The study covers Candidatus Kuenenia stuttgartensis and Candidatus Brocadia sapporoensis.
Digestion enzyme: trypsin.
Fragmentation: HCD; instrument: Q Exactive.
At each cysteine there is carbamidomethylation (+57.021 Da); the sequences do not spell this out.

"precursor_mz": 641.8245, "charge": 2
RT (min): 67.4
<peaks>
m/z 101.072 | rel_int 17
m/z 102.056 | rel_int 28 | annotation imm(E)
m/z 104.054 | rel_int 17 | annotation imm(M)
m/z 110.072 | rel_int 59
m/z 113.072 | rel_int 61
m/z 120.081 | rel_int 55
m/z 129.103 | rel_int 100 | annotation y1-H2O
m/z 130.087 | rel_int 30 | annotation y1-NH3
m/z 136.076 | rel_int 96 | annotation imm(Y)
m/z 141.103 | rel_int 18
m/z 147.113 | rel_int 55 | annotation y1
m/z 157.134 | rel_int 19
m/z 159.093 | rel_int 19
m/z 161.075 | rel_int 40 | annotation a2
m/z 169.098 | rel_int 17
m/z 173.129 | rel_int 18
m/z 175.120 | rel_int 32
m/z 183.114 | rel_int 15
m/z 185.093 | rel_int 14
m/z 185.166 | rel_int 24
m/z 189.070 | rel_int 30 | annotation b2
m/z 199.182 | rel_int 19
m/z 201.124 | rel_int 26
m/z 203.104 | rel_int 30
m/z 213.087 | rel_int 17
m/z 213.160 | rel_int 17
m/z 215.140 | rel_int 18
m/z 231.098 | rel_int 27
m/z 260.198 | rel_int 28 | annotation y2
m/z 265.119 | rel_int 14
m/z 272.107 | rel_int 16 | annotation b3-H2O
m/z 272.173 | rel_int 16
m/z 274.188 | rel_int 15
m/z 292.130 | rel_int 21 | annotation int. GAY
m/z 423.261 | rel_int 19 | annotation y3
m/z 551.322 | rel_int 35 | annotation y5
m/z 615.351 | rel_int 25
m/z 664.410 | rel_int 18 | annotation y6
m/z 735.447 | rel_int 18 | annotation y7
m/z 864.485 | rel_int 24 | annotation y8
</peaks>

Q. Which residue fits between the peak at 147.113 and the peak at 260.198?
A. The separation is 113.085, consistent with leucine or isoleucine (L/I) at residue mass 113.084.

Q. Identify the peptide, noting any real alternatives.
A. GMTEEAIGAYIK
Est. probability: 99%
Alternatives: none close

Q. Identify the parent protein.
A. Uncharacterized protein (KsCSTR_19790, Q1Q2M4, Kuenenia stuttgartiensis), residues 61 to 72.

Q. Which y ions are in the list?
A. y1, y2, y3, y5, y6, y7 and y8.

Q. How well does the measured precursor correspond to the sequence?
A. Calculated m/z: 641.8210; error: +5.4 ppm.

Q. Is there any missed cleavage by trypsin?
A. Count: 0.